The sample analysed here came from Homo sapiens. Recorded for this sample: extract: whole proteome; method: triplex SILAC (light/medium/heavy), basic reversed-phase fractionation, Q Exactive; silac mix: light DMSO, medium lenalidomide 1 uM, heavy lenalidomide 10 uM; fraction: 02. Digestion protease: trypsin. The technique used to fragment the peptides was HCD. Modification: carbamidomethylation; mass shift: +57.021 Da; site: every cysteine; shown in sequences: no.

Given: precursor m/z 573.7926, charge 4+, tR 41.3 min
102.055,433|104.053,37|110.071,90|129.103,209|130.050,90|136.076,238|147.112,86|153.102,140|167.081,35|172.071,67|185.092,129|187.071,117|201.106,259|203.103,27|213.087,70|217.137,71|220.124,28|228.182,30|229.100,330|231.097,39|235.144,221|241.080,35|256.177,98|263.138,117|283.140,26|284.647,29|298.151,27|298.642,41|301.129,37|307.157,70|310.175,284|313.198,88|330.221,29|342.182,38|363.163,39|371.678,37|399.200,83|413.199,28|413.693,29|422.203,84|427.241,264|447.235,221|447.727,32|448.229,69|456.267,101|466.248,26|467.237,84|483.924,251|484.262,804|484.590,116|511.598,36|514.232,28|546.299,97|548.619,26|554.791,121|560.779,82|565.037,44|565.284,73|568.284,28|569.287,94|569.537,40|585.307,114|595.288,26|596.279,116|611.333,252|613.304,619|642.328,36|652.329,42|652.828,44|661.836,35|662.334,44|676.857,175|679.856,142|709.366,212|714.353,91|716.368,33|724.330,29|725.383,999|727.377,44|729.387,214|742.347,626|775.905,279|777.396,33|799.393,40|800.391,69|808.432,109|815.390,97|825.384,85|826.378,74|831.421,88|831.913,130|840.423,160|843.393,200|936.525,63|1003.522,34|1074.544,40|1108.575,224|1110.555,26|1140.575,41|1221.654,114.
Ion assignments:
102.055  immonium E
104.053  immonium M
110.071  immonium H
129.103  y1-H2O
136.076  immonium Y
147.112  y1
172.071  internal-GN
187.071  internal-GE
201.106  internal-PM-CO
203.103  internal-ET-CO
213.087  internal-ET-H2O
228.182  a2
229.100  internal-PM
231.097  internal-ET
235.144  internal-VY-CO
256.177  b2
263.138  internal-VY
298.151  b6-H2O 2+
298.642  b6-NH3 2+
301.129  internal-HY
307.157  b6 2+
310.175  y2
313.198  b3
342.182  internal-PMI
363.163  b7-NH3 2+
371.678  b7 2+
413.199  b8-H2O 2+
422.203  b8 2+
427.241  b4
447.235  y3
456.267  a5
466.248  b5-H2O
467.237  b5-NH3
483.924  y12 3+
484.262  b5
514.232  internal-PMIGD
546.299  y4
554.791  y9 2+
569.287  parent-H2O 4+
569.537  parent-NH3 4+
585.307  a6
595.288  b6-H2O
596.279  b6-NH3
611.333  y10 2+
613.304  b6
642.328  internal-PMIGDK
676.857  y11 2+
709.366  y5
714.353  a7
716.368  y12-H2O 2+
724.330  b7-H2O
725.383  y12 2+
742.347  b7
775.905  y13 2+
808.432  y6
825.384  b8-H2O
831.421  y14-H2O 2+
831.913  y14-NH3 2+
840.423  y14 2+
843.393  b8
936.525  y7
1108.575  y9
1221.654  y10
Peptide: RVGNGEETPMIGDKVYVHYK (99%)
Precursor error: +1.9 ppm
Bond coverage: 17 of 19
Neutral mass: 2291.141 Da
Residues whose order the peaks leave open: R1-V2, G12-D13